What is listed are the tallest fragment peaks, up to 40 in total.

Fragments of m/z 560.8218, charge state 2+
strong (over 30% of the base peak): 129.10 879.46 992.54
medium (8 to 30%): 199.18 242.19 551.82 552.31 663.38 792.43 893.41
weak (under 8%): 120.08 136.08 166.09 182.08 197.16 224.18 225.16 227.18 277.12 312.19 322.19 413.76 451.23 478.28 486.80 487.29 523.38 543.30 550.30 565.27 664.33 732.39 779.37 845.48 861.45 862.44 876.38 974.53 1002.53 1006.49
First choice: KLSEIVREF (prob. 0.99)
Elemental formula: C51H85N13O15
Error: +0.2 ppm
Intensity explained: 64%
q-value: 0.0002
Residues whose order the peaks leave open: none
Peak identities:
- 166.09: y1
- 451.23: y3
- 550.30: y4
- 663.38: y5
- 792.43: y6
- 879.46: y7
- 992.54: y8
- 242.19: b2
- 413.76: b7++
- 478.28: b8++
- 277.12: y2-H2O
- 861.45: y7-H2O
- 862.44: y7-NH3
- 974.53: y8-H2O
- 224.18: b2-H2O
- 225.16: b2-NH3
- 312.19: b3-NH3
- 551.82: precursor-H2O++
- 552.31: precursor-NH3++
- 120.08: imm F
Apparently also in the isolation window: ILNDVQDRF, charge 2, m/z 560.29; its peaks: b2 227.18, y2 322.19, y4 565.27, y6 779.37, y7 893.41, y8 1006.49

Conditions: Organism: Homo sapiens. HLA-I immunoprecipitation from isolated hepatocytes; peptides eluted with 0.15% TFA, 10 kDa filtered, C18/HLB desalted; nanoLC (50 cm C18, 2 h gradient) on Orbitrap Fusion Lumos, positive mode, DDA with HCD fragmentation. Experimental condition: extract: HLA-I bound peptides (immunoprecipitation). Data were acquired on peptides that had not been treated with a protease. Data were collected with HCD fragmentation on Orbitrap Fusion Lumos.